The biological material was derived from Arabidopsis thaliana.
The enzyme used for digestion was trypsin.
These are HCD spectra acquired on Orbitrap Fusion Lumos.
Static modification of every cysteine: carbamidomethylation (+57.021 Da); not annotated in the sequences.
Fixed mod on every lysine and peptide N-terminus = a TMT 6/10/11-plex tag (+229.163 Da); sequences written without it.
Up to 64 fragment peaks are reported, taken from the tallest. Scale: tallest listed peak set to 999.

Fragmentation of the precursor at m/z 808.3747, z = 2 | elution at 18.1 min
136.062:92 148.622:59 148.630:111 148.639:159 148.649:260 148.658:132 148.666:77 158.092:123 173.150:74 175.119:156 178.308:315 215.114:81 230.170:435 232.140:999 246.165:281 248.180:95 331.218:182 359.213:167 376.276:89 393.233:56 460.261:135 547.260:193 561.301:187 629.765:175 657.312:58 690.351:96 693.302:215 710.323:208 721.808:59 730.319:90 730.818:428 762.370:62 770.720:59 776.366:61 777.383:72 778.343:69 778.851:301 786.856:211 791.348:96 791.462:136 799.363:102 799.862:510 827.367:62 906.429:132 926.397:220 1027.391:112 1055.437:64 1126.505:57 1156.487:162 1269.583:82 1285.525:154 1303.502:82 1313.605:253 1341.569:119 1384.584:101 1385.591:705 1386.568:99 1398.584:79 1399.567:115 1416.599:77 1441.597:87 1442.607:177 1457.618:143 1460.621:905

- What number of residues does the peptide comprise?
  Number of residues: 14.

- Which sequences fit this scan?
  TETESEYGSGGGGR, probability 0.99

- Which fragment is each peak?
  y1-17 158.092; y1 175.119; y2-17 215.114; whole tag 230.170; y2 232.140; b1 331.218; b2 460.261; y7 547.260; b4 690.351; y8-17 693.302; y8 710.323; b5 777.383; prec-18(2+) 799.363; prec-17(2+) 799.862; b6 906.429; y10 926.397; y11 1055.437; b8 1126.505; y12 1156.487; y13 1285.525

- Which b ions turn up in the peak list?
  b1, b2, b4, b5, b6 and b8.